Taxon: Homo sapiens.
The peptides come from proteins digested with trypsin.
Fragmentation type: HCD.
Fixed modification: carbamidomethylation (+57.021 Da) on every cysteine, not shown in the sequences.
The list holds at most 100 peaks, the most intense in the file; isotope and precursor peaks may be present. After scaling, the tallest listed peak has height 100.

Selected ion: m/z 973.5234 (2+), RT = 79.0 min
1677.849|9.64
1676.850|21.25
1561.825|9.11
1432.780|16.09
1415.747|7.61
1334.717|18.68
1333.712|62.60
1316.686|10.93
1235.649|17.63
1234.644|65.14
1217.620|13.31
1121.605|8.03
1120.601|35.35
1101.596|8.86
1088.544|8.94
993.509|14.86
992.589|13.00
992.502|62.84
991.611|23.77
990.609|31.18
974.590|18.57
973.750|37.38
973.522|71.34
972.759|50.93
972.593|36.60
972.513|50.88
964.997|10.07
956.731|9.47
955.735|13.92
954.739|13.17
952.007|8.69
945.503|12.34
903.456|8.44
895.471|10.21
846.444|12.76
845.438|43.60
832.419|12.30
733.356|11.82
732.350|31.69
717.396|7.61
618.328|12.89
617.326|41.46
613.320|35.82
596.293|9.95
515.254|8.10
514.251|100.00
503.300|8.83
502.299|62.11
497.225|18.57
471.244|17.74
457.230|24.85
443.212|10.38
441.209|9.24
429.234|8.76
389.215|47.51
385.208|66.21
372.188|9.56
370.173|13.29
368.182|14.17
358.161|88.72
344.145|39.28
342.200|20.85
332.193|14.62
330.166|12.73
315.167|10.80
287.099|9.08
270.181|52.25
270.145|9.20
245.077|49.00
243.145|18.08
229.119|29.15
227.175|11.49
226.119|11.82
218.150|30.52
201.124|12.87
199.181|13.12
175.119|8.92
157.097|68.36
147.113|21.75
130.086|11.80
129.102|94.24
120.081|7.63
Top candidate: (carb)-IIDEVVNKFLDDLGNAK (fairly confident)
Molecular formula: C86H140N22O29 | Matched intensity: 74% | Protein: BAG family molecular chaperone regulator 2 (BAG2, O95816) | Position in protein: 116-132 | Taxon: Homo sapiens | Observed mass: 1945.032 Da | Stretches of unproven order: none
Peak identities: 514.25 (b4), 129.10 (a1), 358.16 (internal IDE), 973.52 (precursor++), 157.10 (b1), 385.21 (b3), 1234.64 (y11), 992.50 (y9), 1333.71 (y12), 502.30 (y5), 270.18 (b2), 245.08 (internal DE), 389.22 (y4), 845.44 (y8), 617.33 (y6), 344.15 (internal DEV), 613.32 (b5), 1120.60 (y10), 732.35 (y7), 218.15 (y2), 229.12 (internal ID), 457.23 (internal IDEV), 147.11 (y1), 1676.85 (y15), 1334.72 (y12 isotope), 243.15 (internal NK), 1235.65 (y11 isotope), 1432.78 (y13), 993.51 (y9 isotope), 332.19 (y3), 1217.62 (y11-NH3), 618.33 (y6 isotope), 201.12 (y2-NH3), 846.44 (y8 isotope), 733.36 (y7 isotope), 130.09 (y1-NH3), 1316.69 (y12-NH3), 315.17 (y3-NH3), 443.21 (internal DEVV), 895.47 (y16++), 965.00 (precursor-NH3++), 1677.85 (y15 isotope), 372.19 (y4-NH3), 1561.83 (y14), 1101.60 (b9), 503.30 (internal NKFL), 515.25 (b4 isotope), 1121.61 (y10 isotope), 120.08 (Imm-F), 1415.75 (y13-NH3)